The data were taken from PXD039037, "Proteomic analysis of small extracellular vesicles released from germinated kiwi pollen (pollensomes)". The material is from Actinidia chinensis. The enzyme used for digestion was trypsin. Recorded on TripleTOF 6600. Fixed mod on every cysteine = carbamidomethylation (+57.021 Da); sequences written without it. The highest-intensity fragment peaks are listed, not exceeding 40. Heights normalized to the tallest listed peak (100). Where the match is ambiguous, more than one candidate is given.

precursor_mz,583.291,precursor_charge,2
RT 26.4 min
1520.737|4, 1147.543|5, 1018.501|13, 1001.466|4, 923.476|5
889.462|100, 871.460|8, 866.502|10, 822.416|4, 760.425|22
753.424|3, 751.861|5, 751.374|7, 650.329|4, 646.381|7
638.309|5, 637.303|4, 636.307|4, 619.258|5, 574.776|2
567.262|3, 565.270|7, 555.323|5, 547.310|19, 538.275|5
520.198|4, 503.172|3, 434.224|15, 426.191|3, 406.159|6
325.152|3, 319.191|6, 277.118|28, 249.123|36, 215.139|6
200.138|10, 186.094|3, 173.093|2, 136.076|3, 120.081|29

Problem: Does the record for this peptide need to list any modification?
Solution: No, there is none to report.

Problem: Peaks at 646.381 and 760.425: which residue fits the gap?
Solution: For a gap of 114.044, the match is asparagine (N), with residue mass 114.043.

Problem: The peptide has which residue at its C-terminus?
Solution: Lysine (K).

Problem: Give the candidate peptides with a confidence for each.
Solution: FEENVLDATK - 99%

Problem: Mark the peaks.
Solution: 120.081 [imm(F)], 173.093 [AT internal], 249.123 [a2], 277.118 [b2], 319.191 [y3], 406.159 [b3], 434.224 [y4], 503.172 [b4-17], 520.198 [b4], 547.310 [y5], 574.776 [precursor-17^2], 646.381 [y6], 760.425 [y7], 871.460 [y8-18], 889.462 [y8], 1001.466 [b9-18], 1018.501 [y9]

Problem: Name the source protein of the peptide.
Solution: oligopeptidase A (CEY00_Acc00498, A0A2R6S133), residues 170 to 179; it is shared, with other genes numbering 1.

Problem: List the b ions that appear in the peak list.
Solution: b2, b3 and b4.